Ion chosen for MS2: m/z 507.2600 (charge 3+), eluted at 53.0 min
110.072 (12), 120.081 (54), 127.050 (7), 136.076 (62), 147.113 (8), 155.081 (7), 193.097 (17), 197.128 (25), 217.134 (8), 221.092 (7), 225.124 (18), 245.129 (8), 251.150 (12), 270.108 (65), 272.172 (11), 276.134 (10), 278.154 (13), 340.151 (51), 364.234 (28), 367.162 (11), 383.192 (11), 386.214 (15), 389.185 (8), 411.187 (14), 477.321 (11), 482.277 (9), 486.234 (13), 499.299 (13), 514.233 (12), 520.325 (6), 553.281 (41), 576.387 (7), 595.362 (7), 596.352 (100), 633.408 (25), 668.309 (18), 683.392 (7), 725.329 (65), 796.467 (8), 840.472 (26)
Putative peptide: [-17.0265]-QIDAPGDPFPLNPR
Estimated probability: 0.90
Mods: cyclisation to pyroglutamate on the N-terminus; Formula: C69H102N18O21; Mass error: +7.5 ppm; Backbone bonds with an ion: 8 of 13; Organism: Homo sapiens; Neutral mass: 1518.758 Da; Order not shown by the fragments: Q1-I2, P5-D7, P8-F9, P13-R14
Fragment annotation: {"272.172": "y2+", "386.214": "y3+", "499.299": "y4+", "596.352": "y5+", "840.472": "y7+", "225.124": "b2+", "340.151": "b3+", "411.187": "b4+", "482.277": "y4-NH3+", "197.128": "a2+", "383.192": "a4+", "270.108": "internal-PGD", "367.162": "internal-PGDP", "514.233": "internal-PGDPF", "120.081": "Imm-F"}
Apparently also in the isolation window: LLHIVGYGDFQMK (3+, m/z 507.60): y1+ 147.113, y2+ 278.154, b3+ 364.234, b4+ 477.321, y4+ 553.281, b5+ 576.387, b6+ 633.408, y5+ 668.309, y6+ 725.329, b7+ 796.467

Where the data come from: Origin (species): Homo sapiens. Digest: trypsin. For these spectra the fragmentation method was HCD.